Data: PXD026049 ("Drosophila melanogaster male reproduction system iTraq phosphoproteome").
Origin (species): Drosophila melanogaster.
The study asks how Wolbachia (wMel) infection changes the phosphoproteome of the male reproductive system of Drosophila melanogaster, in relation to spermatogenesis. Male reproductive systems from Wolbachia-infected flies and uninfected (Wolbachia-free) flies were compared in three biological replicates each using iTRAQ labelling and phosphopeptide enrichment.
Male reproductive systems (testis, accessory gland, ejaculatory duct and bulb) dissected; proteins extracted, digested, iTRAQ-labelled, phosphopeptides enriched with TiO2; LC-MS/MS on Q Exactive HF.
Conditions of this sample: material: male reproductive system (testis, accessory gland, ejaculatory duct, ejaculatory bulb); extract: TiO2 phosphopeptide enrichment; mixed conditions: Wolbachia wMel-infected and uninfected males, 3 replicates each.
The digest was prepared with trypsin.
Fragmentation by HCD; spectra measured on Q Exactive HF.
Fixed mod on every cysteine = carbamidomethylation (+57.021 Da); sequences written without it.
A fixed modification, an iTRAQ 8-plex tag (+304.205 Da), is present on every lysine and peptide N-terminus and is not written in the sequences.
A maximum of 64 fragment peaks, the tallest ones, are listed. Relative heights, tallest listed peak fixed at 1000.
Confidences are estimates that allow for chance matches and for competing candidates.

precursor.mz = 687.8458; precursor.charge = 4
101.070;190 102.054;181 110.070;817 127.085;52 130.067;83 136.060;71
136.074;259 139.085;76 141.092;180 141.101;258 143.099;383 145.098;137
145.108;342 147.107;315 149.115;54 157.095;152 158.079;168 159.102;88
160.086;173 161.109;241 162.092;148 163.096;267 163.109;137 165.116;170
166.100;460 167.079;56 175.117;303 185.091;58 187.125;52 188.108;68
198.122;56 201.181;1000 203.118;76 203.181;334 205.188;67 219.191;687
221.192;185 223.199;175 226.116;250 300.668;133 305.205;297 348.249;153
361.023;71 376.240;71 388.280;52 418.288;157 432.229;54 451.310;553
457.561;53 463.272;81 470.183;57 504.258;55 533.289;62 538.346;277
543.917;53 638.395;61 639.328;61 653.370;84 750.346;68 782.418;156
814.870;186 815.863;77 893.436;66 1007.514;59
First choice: TGHSGFIDGHGEEIPQEDSK, probability 90%
PTMs: only the fixed ones
Theoretical neutral mass: 2747.3612 Da
Precursor error: -2.6 ppm
Explained intensity: 26%
Protein match: GH11587p (Dmel\CG1324, Q9VRB7)
Position in protein: 232-251
Organism: Drosophila melanogaster
Observed mass: 2747.354 Da
Order not shown by the fragments: T1-G2, S4-G11, P15-Q16
Identified fragments: 101.070 is imm Q | 102.054 is imm E | 110.070 is imm H | 300.668 is b3(2+) | 451.310 is y1 | 457.561 is b11(3+) | 463.272 is b2 | 470.183 is int PQED | 504.258 is y6(2+) | 538.346 is y2 | 653.370 is y3 | 750.346 is b12(2+) | 782.418 is y4 | 814.870 is b13(2+) | 893.436 is y5-17 | 1007.514 is y6